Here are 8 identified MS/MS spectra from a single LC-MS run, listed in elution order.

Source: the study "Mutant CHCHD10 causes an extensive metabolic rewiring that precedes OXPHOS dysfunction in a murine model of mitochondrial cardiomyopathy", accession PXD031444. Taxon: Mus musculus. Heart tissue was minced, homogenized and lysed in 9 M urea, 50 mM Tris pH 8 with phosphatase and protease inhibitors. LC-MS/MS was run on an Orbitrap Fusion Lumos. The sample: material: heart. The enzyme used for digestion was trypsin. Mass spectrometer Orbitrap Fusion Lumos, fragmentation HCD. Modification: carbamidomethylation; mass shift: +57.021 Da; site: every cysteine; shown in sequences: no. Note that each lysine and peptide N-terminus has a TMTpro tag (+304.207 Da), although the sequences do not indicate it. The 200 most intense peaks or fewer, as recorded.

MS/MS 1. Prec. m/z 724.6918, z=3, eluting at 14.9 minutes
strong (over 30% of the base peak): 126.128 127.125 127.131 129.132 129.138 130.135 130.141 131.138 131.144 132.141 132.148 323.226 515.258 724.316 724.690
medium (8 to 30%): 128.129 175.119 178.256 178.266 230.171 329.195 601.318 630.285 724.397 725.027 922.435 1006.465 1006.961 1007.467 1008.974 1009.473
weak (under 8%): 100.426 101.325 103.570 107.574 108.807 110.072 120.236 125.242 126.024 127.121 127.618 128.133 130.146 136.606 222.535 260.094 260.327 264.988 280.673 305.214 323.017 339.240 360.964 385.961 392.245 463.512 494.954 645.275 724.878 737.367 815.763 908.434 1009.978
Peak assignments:
175.119 → y(1) +R
329.195 → y(3) +PG
515.258 → y(5) +GE
630.285 → y(6) +D
392.245 → b(1) +S
737.367 → b(4) +TED
922.435 → b(11)^2
724.690 → parent^3
305.214 → cleaved tag
126.128 → tag reporter
127.121 → tag reporter
127.125 → tag reporter
127.131 → tag reporter
128.129 → tag reporter
128.133 → tag reporter
129.132 → tag reporter
129.138 → tag reporter
130.135 → tag reporter
130.141 → tag reporter
130.146 → tag reporter
131.138 → tag reporter
131.144 → tag reporter
132.141 → tag reporter
132.148 → tag reporter
725.027 → parent^3 isotope
Best match: STEDEEKDDGEPGR
Estimated probability: 90%
Other contenders: none in contention
Calculated mass: 2171.0475 Da
Matched intensity: 59%

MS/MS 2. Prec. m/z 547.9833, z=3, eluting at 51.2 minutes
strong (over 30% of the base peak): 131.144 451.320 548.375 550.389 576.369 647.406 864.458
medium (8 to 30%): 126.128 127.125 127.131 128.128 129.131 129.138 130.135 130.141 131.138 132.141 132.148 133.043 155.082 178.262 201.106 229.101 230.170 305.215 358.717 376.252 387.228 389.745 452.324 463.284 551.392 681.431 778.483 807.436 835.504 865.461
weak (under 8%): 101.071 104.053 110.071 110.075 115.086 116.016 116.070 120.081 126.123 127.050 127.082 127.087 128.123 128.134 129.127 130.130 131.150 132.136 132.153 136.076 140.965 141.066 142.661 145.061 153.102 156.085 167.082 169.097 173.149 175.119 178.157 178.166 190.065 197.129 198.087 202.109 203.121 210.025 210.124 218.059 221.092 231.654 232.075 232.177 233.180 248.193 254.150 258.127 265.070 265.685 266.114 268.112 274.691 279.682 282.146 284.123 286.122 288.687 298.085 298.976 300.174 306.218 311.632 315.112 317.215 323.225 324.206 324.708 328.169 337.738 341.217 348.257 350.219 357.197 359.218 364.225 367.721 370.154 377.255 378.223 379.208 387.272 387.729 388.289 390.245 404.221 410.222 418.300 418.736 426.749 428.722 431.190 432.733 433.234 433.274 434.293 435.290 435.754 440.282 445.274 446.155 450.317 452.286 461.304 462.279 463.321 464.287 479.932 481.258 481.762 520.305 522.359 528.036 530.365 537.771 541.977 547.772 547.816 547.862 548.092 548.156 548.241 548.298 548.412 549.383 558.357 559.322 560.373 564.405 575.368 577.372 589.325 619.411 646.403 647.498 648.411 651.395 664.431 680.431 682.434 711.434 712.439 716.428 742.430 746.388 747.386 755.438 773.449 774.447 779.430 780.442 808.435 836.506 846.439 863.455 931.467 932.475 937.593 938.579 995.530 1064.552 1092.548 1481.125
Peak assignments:
451.320 → y(1) +K
550.389 → y(2) +V
681.431 → y(3) +M
341.217 → y(3)^2
778.483 → y(4) +P
389.745 → y(4)^2
835.504 → y(5) +G
995.530 → y(6) +C
376.252 → b(1) +A
463.284 → b(2) +S
576.369 → b(3) +L
647.406 → b(4) +A
807.436 → b(5) +C
864.458 → b(6) +G
1092.548 → b(8) +PM
434.293 → y(1)-NH3
445.274 → b(2)-H2O
558.357 → b(3)-H2O
348.257 → a(1)
435.290 → a(2)
619.411 → a(4)
1064.552 → a(8)
541.977 → parent-H2O^3
127.087 → internal GP-CO
155.082 → internal GP
190.065 → internal CG-CO
201.106 → internal PM-CO
218.059 → internal CG
229.101 → internal PM
232.075 → internal AC
286.122 → internal GPM
315.112 → internal CGP
328.169 → internal PMV
446.155 → internal CGPM
104.053 → M immonium
133.043 → C(cam) immonium
305.215 → cleaved tag
126.123 → tag reporter
126.128 → tag reporter
127.125 → tag reporter
127.131 → tag reporter
128.123 → tag reporter
128.128 → tag reporter
128.134 → tag reporter
129.127 → tag reporter
129.131 → tag reporter
129.138 → tag reporter
130.130 → tag reporter
130.135 → tag reporter
130.141 → tag reporter
131.138 → tag reporter
131.144 → tag reporter
131.150 → tag reporter
132.136 → tag reporter
132.141 → tag reporter
132.148 → tag reporter
132.153 → tag reporter
156.085 → internal GP isotope
202.109 → internal PM-CO isotope
306.218 → cleaved tag isotope
377.255 → b(1) isotope
390.245 → y(4)^2 isotope
452.324 → y(1) isotope
464.287 → b(2) isotope
551.392 → y(2) isotope
577.372 → b(3) isotope
648.411 → b(4) isotope
682.434 → y(3) isotope
808.435 → b(5) isotope
836.506 → y(5) isotope
865.461 → b(6) isotope
Best match: ASLACGPMVK
Estimated probability: 99%
Other contenders: none in contention
Calculated mass: 1640.9239 Da
Matched intensity: 71%

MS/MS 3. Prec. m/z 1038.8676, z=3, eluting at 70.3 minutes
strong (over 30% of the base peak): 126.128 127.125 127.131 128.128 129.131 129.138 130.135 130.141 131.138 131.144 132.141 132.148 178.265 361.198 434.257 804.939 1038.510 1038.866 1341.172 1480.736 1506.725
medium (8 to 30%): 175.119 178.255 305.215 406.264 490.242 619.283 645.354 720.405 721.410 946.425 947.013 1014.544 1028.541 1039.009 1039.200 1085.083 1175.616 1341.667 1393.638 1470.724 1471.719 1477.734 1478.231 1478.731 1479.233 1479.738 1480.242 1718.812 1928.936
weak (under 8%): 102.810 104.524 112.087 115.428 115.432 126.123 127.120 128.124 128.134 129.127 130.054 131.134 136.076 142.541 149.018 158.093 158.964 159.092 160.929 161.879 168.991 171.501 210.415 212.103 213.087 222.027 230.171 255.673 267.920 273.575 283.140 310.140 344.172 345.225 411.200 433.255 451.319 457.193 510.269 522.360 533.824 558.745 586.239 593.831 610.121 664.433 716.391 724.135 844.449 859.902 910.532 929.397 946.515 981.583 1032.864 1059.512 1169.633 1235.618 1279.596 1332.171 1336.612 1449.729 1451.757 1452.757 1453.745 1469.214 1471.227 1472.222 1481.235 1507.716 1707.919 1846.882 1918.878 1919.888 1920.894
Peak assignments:
175.119 → y(1) +R
361.198 → y(2) +W
490.242 → y(3) +E
619.283 → y(4) +E
946.425 → y(7) +PTE
1059.512 → y(8) +I
1279.596 → y(10) +GY
1336.612 → y(11) +G
1393.638 → y(12) +G
1506.725 → y(13) +I
1718.812 → y(15) +PD
859.902 → y(15)^2
1928.936 → y(17) +PI
1235.618 → y(22)^2
1341.172 → y(24)^2 +PN
434.257 → b(1) +E
645.354 → b(3) +PN
716.391 → b(4) +A
844.449 → b(5) +Q
593.831 → b(8)^2 +VSR
804.939 → b(12)^2
947.013 → b(16)^2
1028.541 → b(17)^2 +Y
1085.083 → b(18)^2 +I
1470.724 → b(24)^2
158.093 → y(1)-NH3
344.172 → y(2)-NH3
929.397 → y(7)-NH3
1332.171 → y(24)-H2O^2
1169.633 → b(8)-NH3
1175.616 → b(20)-NH3^2
406.264 → a(1)
1032.864 → parent-H2O^3
1038.866 → parent^3
212.103 → internal PN
213.087 → internal PD
283.140 → internal PNA
411.200 → internal PNAQ
457.193 → internal PTEE
510.269 → internal PNAQV
586.239 → internal PTEEE
112.087 → R-NH3 immonium
136.076 → Y immonium
159.092 → W immonium
305.215 → cleaved tag
126.123 → tag reporter
126.128 → tag reporter
127.120 → tag reporter
127.125 → tag reporter
127.131 → tag reporter
128.124 → tag reporter
128.128 → tag reporter
128.134 → tag reporter
129.127 → tag reporter
129.131 → tag reporter
129.138 → tag reporter
130.135 → tag reporter
130.141 → tag reporter
131.134 → tag reporter
131.138 → tag reporter
131.144 → tag reporter
132.141 → tag reporter
132.148 → tag reporter
1039.200 → parent^3 isotope
1341.667 → y(24)^2 isotope
1471.227 → b(24)^2 isotope
1471.719 → b(24)^2 2nd isotope
1472.222 → b(24)^2 3rd isotope
1507.716 → y(13) isotope
Best match: EPNAQVSRPIPDIGGGYIPTEEEWR
Estimated probability: 99%
Other contenders: none in contention
Calculated mass: 3113.5743 Da
Matched intensity: 74%

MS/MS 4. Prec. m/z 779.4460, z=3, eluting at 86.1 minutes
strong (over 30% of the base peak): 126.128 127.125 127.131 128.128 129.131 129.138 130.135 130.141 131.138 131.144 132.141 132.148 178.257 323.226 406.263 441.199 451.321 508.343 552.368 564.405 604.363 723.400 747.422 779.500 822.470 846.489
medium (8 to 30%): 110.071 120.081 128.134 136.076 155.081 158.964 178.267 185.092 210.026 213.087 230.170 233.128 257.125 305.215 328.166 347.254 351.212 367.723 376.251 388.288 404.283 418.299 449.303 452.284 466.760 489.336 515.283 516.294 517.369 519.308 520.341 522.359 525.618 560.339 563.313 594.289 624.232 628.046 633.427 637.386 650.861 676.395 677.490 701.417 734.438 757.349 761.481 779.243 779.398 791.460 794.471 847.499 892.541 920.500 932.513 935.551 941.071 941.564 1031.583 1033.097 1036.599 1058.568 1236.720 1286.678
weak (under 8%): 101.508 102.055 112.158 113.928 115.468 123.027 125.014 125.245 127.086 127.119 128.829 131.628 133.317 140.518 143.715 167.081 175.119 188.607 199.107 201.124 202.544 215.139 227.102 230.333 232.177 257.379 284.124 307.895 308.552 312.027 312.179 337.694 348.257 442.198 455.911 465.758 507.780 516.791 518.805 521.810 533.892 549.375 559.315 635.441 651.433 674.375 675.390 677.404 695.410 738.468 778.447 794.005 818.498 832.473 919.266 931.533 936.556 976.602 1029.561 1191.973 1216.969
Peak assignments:
451.321 → y(1) +K
564.405 → y(2) +L
677.490 → y(3) +L
650.861 → y(8)^2
406.263 → b(1) +T
560.339 → b(3) +PG
723.400 → b(4) +Y
822.470 → b(5) +V
935.551 → b(6) +I
1036.599 → b(7) +T
976.602 → y(6)-CH4SO
1236.720 → y(8)-CH4SO
695.410 → a(4)
794.471 → a(5)
624.232 → internal PYTM[Oxidation]D
136.076 → Y immonium
305.215 → cleaved tag
126.128 → tag reporter
127.119 → tag reporter
127.125 → tag reporter
127.131 → tag reporter
128.128 → tag reporter
128.134 → tag reporter
129.131 → tag reporter
129.138 → tag reporter
130.135 → tag reporter
130.141 → tag reporter
131.138 → tag reporter
131.144 → tag reporter
132.141 → tag reporter
132.148 → tag reporter
936.556 → b(6) isotope
Best match: TPGYVITPYTM[Oxidation]DLLK
Estimated probability: 99%
Other contenders: none in contention
Calculated mass: 2335.2995 Da
Matched intensity: 48%

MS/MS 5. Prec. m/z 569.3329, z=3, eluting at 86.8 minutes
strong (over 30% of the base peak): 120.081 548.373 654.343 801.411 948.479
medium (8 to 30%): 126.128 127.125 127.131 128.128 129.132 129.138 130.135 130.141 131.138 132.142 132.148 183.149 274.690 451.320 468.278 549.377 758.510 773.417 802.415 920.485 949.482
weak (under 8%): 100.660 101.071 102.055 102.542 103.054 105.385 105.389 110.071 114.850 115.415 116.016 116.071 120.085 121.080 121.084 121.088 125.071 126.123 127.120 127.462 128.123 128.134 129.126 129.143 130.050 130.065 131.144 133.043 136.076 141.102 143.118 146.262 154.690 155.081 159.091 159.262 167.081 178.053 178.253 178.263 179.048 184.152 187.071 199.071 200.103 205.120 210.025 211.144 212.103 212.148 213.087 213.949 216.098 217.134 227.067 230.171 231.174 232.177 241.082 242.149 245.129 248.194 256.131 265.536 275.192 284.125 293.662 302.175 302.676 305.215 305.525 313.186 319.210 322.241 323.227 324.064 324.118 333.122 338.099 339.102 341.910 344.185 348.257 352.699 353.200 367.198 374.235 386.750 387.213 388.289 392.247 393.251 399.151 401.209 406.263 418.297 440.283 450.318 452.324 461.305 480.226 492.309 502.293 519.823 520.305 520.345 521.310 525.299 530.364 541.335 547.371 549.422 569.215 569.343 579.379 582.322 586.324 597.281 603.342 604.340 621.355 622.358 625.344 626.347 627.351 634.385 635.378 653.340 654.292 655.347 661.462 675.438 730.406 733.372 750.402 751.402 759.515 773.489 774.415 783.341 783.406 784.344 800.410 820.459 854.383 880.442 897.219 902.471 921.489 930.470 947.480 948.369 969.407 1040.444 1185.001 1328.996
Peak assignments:
451.320 → y(1) +K
548.373 → y(2) +P
274.690 → y(2)^2
661.462 → y(3) +L
758.510 → y(4) +P
468.278 → b(1) +Y
525.299 → b(2) +G
654.343 → b(3) +E
801.411 → b(4) +F
948.479 → b(5) +F
530.364 → y(2)-H2O
783.406 → b(4)-H2O
930.470 → b(5)-H2O
440.283 → a(1)
626.347 → a(3)
773.417 → a(4)
920.485 → a(5)
183.149 → internal PL-CO
187.071 → internal GE
211.144 → internal PL
217.134 → internal FP-CO
245.129 → internal FP
102.055 → E immonium
120.081 → F immonium
136.076 → Y immonium
305.215 → cleaved tag
126.123 → tag reporter
126.128 → tag reporter
127.120 → tag reporter
127.125 → tag reporter
127.131 → tag reporter
128.123 → tag reporter
128.128 → tag reporter
128.134 → tag reporter
129.126 → tag reporter
129.132 → tag reporter
129.138 → tag reporter
129.143 → tag reporter
130.135 → tag reporter
130.141 → tag reporter
131.138 → tag reporter
131.144 → tag reporter
132.142 → tag reporter
132.148 → tag reporter
121.084 → F immonium isotope
184.152 → internal PL-CO isotope
212.148 → internal PL isotope
275.192 → y(2)^2 isotope
452.324 → y(1) isotope
549.377 → y(2) isotope
627.351 → a(3) isotope
655.347 → b(3) isotope
759.515 → y(4) isotope
774.415 → a(4) isotope
802.415 → b(4) isotope
921.489 → a(5) isotope
949.482 → b(5) isotope
Best match: YGEFFPLPK
Estimated probability: 99%
Other contenders: none in contention
Calculated mass: 1704.9736 Da
Matched intensity: 80%

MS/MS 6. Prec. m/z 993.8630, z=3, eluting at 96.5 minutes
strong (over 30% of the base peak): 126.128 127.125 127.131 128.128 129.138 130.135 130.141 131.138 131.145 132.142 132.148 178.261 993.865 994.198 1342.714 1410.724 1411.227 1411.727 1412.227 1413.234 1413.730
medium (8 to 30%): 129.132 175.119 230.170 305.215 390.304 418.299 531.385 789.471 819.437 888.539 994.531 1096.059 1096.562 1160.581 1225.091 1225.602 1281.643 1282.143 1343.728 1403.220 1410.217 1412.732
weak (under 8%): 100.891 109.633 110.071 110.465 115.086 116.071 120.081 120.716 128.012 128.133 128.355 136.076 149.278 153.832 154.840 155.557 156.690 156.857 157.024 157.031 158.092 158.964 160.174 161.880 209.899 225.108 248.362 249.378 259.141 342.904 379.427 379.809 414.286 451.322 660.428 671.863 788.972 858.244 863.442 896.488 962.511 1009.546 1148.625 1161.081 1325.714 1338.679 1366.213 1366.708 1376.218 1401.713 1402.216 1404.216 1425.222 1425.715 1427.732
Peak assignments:
175.119 → y(1) +R
863.442 → y(8)
962.511 → y(9) +V
1148.625 → y(11) +SV
1342.714 → y(13) +PP
671.863 → y(13)^2
1096.059 → y(20)^2
1160.581 → y(21)^2 +E
1225.091 → y(22)^2 +E
1281.643 → y(23)^2 +L
418.299 → b(1) +L
531.385 → b(2) +L
660.428 → b(3) +E
789.471 → b(4) +E
888.539 → b(5) +V
819.437 → b(11)^2
1009.546 → b(15)^2
1403.220 → b(23)^2
158.092 → y(1)-NH3
259.141 → y(2)-NH3
390.304 → a(1)
993.865 → parent^3
120.081 → F immonium
305.215 → cleaved tag
126.128 → tag reporter
127.125 → tag reporter
127.131 → tag reporter
128.128 → tag reporter
128.133 → tag reporter
129.132 → tag reporter
129.138 → tag reporter
130.135 → tag reporter
130.141 → tag reporter
131.138 → tag reporter
131.145 → tag reporter
132.142 → tag reporter
132.148 → tag reporter
994.198 → parent^3 isotope
994.531 → parent^3 2nd isotope
1096.562 → y(20)^2 isotope
1161.081 → y(21)^2 isotope
1225.602 → y(22)^2 isotope
1282.143 → y(23)^2 isotope
1343.728 → y(13) isotope
Best match: LLEEVQACFSRPPSVVVSCAGITR
Estimated probability: 90%
Other contenders: none in contention
Calculated mass: 2978.5642 Da
Matched intensity: 62%

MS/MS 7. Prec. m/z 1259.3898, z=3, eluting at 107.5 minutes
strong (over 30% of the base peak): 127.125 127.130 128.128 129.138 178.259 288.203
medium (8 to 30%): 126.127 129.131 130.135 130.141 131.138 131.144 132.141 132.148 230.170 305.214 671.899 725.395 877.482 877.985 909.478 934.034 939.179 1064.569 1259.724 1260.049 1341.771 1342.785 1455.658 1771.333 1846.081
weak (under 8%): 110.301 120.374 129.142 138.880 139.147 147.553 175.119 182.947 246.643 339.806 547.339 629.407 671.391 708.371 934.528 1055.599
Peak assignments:
175.119 → y(1) +R
288.203 → y(2) +I
725.395 → y(6)
909.478 → y(8) +PS
1341.771 → y(9) +K
671.391 → y(9)^2
547.339 → b(2) +IE
877.482 → b(10)^2
934.034 → b(11)^2 +I
708.371 → y(6)-NH3
305.214 → cleaved tag
126.127 → tag reporter
127.125 → tag reporter
127.130 → tag reporter
128.128 → tag reporter
129.131 → tag reporter
129.138 → tag reporter
129.142 → tag reporter
130.135 → tag reporter
130.141 → tag reporter
131.138 → tag reporter
131.144 → tag reporter
132.141 → tag reporter
132.148 → tag reporter
877.985 → b(10)^2 isotope
934.528 → b(11)^2 isotope
1342.785 → y(9) isotope
Best match: IENMEDKATLILQIVDKPSPPQDIR
Estimated probability: 90%
Other contenders: none in contention
Calculated mass: 3775.1375 Da
Matched intensity: 67%

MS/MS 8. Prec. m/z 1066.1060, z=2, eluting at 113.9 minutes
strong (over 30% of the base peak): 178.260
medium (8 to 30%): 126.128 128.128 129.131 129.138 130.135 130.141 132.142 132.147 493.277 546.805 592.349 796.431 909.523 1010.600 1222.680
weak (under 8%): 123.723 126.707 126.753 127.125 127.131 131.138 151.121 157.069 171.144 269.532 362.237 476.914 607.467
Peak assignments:
1010.600 → y(9)
1222.680 → y(11) +PD
362.237 → b(1) +G
493.277 → b(2) +M
592.349 → b(3) +V
796.431 → b(5) +FG
909.523 → b(6) +I
126.128 → tag reporter
127.125 → tag reporter
127.131 → tag reporter
128.128 → tag reporter
129.131 → tag reporter
129.138 → tag reporter
130.135 → tag reporter
130.141 → tag reporter
131.138 → tag reporter
132.142 → tag reporter
132.147 → tag reporter
Best match: GMVFGIPDGVLELVPQR
Estimated probability: 90%
Other contenders: none in contention
Calculated mass: 2130.1832 Da
Matched intensity: 56%